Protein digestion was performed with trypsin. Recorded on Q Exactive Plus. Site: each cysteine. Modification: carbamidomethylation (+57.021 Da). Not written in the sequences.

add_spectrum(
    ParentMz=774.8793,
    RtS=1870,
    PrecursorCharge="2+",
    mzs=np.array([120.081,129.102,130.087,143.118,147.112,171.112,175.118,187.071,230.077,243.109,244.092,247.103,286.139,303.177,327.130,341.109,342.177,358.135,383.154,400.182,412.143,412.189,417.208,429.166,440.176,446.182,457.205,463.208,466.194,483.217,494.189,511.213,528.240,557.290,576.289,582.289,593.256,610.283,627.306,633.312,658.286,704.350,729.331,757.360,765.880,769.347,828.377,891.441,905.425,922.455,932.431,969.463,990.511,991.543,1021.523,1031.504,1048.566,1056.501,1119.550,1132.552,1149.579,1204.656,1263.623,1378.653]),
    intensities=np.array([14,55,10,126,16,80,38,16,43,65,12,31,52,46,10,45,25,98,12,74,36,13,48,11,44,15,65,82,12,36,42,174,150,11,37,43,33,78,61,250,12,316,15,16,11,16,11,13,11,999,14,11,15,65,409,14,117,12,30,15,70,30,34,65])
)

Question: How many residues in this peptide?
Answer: Peptide length = 15 residues.

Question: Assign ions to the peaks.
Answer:
| m/z | ion |
|---|---|
| 175.118 | y1 |
| 303.177 | y3 |
| 463.208 | y4 |
| 576.289 | y5 |
| 633.312 | y6 |
| 704.350 | y7 |
| 922.455 | y9 |
| 1021.523 | y10 |
| 1149.579 | y11 |
| 1263.623 | y12 |
| 1378.653 | y13 |
| 171.112 | b2 |
| 286.139 | b3 |
| 400.182 | b4 |
| 528.240 | b5 |
| 627.306 | b6 |
| 446.182 | y4-NH3 |
| 905.425 | y9-NH3 |
| 1132.552 | y11-NH3 |
| 383.154 | b4-NH3 |
| 511.213 | b5-NH3 |
| 610.283 | b6-NH3 |
| 143.118 | a2 |
| 765.880 | p-H2O^2 |
| 230.077 | int(DN) |
| 243.109 | int(NQ) |
| 342.177 | int(NQV) |
| 358.135 | int(DNQ) |
| 457.205 | int(VDNQ) |
| 120.081 | Imm-F |

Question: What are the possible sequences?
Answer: AVDNQVFAAGICGAR [very strong, 99%]

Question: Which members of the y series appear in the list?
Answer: y1, y3, y4, y5, y6, y7, y9, y10, y11, y12 and y13.